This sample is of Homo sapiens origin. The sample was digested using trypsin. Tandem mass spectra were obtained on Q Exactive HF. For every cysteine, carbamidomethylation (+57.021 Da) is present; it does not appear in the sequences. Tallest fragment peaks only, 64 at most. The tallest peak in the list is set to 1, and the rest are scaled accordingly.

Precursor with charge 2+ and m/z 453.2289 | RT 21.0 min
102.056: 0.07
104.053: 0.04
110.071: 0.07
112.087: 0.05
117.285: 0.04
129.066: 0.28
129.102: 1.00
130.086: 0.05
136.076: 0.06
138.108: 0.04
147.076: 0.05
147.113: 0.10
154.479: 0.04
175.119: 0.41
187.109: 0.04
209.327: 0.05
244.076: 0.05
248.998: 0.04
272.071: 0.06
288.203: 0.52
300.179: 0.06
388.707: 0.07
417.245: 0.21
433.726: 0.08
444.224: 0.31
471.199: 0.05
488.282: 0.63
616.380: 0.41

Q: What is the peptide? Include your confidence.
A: ECKAELR
Match confidence: 99%
Next best: n/a

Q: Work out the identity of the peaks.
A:
a1+: 102.06
Imm-R-NH3: 112.09
y1+: 175.12
b2-H2O+: 272.07
y2+: 288.20
y5-NH3++: 300.18
y6++: 388.71
y3+: 417.25
precursor-H2O++: 444.22
b4-H2O+: 471.20
y4+: 488.28
y5+: 616.38